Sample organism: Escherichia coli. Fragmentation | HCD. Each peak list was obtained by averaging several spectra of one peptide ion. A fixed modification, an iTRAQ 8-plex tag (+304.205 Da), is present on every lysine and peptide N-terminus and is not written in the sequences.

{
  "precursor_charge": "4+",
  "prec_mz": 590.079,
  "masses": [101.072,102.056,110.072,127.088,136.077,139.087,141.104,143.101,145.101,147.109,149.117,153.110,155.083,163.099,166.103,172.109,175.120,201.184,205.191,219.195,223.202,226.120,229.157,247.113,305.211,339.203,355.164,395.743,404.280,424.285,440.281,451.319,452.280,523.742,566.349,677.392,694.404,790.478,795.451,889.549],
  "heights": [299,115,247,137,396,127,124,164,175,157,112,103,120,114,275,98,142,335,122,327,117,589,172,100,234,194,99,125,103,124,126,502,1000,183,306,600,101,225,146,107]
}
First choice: FPQIVVYGPQETQDK (0.99)
Modifications: only the fixed ones; Monoisotopic mass: 2356.2888 Da; Organism: Escherichia coli; Residues whose order the peaks leave open: P2-Q3, V6-E11
Assigned peaks: 101.072 is Imm-Q, 102.056 is Imm-E, 127.088 is int(GP-CO), 136.077 is Imm-Y, 155.083 is int(GP), 226.120 is int(PQ), 305.211 is tag ion, 339.203 is int(PQI), 355.164 is int(PQE), 424.285 is a1, 440.281 is int(QIVV), 451.319 is y1, 452.280 is b1, 566.349 is y2, 677.392 is b3, 694.404 is y3, 790.478 is b4, 795.451 is y4, 889.549 is b5